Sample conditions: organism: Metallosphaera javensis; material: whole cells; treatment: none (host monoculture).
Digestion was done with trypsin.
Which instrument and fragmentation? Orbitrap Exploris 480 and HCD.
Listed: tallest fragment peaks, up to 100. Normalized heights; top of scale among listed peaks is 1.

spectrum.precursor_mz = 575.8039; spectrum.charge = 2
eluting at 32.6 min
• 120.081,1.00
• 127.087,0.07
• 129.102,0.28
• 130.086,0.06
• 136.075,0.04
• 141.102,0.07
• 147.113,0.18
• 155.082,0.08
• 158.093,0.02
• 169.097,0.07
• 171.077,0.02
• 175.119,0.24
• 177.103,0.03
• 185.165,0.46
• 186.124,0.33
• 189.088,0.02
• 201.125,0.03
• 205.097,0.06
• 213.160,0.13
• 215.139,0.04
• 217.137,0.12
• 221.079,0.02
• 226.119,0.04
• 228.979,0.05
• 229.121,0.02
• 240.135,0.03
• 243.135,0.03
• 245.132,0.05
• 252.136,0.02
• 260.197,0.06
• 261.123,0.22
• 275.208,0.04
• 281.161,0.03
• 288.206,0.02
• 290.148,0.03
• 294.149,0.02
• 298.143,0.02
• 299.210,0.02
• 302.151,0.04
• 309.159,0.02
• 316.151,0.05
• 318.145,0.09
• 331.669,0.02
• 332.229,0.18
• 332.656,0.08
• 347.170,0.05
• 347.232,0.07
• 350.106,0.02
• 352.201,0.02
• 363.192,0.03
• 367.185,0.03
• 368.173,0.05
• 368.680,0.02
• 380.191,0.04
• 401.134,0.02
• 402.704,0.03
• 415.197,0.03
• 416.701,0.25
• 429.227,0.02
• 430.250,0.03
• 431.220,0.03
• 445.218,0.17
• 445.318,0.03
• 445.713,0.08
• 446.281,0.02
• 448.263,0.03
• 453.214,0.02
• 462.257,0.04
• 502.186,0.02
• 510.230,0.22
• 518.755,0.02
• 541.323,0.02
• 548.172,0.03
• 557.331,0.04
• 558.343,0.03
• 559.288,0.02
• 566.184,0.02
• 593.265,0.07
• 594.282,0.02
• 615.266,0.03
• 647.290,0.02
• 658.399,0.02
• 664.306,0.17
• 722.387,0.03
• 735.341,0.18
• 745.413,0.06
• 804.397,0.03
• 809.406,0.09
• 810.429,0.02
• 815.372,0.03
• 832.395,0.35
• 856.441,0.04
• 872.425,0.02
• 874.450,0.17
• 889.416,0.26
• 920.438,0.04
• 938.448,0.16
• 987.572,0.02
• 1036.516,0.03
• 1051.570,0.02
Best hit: VIESSDM[Oxidation]ILK (secure)
Modified residues: oxidation on M7 | Calculated monoisotopic mass: 1149.5951 Da | Precursor error: -1.6 ppm | Matched intensity: 21% | Measured neutral mass: 1149.593 Da | Stretches of unproven order: V1-I2, S4-I8
Ion assignments:
a2	185.17
y1-H2O	129.10
y1	147.11
y8-CH4SO	874.45
y8	938.45
b2	213.16
y7	809.41
y7-CH4SO	745.41
y2	260.20
y1-NH3	130.09
y8-H2O	920.44